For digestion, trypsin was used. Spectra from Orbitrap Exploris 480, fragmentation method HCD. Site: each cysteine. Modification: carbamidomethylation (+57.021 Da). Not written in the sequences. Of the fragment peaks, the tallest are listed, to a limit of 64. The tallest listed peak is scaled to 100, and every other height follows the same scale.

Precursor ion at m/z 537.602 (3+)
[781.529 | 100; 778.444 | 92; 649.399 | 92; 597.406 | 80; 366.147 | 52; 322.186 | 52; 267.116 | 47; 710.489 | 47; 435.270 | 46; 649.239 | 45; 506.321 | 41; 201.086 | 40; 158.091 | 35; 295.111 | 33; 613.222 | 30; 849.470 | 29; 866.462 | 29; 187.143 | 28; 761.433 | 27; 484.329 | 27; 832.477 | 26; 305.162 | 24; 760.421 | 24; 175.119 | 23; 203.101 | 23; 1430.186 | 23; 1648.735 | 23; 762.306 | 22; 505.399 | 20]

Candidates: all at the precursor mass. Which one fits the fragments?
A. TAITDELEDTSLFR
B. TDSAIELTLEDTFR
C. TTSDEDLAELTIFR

Candidate C. Matched b and y ion counts: 3 for A, 2 for B and 9 for C.

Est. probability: 99%
Peak identities: 778.444 = y6, 649.399 = y5, 322.186 = y2, 435.270 = y3, 649.239 = b6, 201.086 = internal AE, 158.091 = y1-NH3, 849.470 = y7, 305.162 = y2-NH3, 760.421 = y6-H2O, 175.119 = y1, 203.101 = b2, 762.306 = b7